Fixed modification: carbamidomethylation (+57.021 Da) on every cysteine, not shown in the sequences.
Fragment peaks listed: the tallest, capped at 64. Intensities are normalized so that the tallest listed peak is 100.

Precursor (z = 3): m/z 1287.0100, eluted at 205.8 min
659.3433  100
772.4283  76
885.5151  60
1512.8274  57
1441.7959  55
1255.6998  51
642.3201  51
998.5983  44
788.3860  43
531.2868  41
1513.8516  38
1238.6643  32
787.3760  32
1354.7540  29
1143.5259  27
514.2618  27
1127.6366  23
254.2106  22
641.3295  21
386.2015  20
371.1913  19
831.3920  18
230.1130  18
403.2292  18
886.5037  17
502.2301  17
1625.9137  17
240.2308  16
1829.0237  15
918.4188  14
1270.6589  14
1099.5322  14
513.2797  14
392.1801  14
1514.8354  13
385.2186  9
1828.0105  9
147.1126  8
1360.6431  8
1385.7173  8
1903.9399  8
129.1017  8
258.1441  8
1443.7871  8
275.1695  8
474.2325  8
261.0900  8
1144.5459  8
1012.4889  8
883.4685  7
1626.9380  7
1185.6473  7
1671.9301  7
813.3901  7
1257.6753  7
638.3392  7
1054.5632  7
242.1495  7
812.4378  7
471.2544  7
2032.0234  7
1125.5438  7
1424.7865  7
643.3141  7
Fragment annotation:
- 129.1017: y1-H2O
- 147.1126: y1
- 230.1130: internal-QT
- 242.1495: internal-QL
- 258.1441: y2-NH3
- 261.0900: b2
- 275.1695: y2
- 371.1913: internal-QEL
- 385.2186: y3-H2O
- 386.2015: y3-NH3
- 403.2292: y3
- 471.2544: internal-TQLQ
- 502.2301: b5
- 513.2797: y4-H2O
- 514.2618: y4-NH3
- 531.2868: y4
- 642.3201: y5-NH3
- 659.3433: y5
- 772.4283: y6
- 813.3901: b8-H2O
- 831.3920: b8
- 885.5151: y7
- 918.4188: b9
- 998.5983: y8
- 1127.6366: y9
- 1143.5259: b12-H2O
- 1238.6643: y10-NH3
- 1255.6998: y10
- 1354.7540: y11
- 1360.6431: b14
- 1424.7865: y12-NH3
- 1441.7959: y12
- 1512.8274: y13
- 1625.9137: y14
- 1828.0105: y16
- 1829.0237: y16 isotope
Proposed sequence: MEAGLSELSGSVAQTVTQLQTTLASVQELLIQQQQK selected as M+1
Certainty: 0.90
PTMs: none | Matched intensity: 72% | Protein's organism: Homo sapiens | Stretches of unproven order: M1-E2, A3-L5, S6-L8, G10-Q14, T15-Q20

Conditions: Sample from Homo sapiens. Sample conditions: run type: fraction series; strain: HEK293; material: cells; dose: 1 mg peptide; fraction: 01. The enzyme used for digestion was trypsin. How were the ions fragmented? By HCD.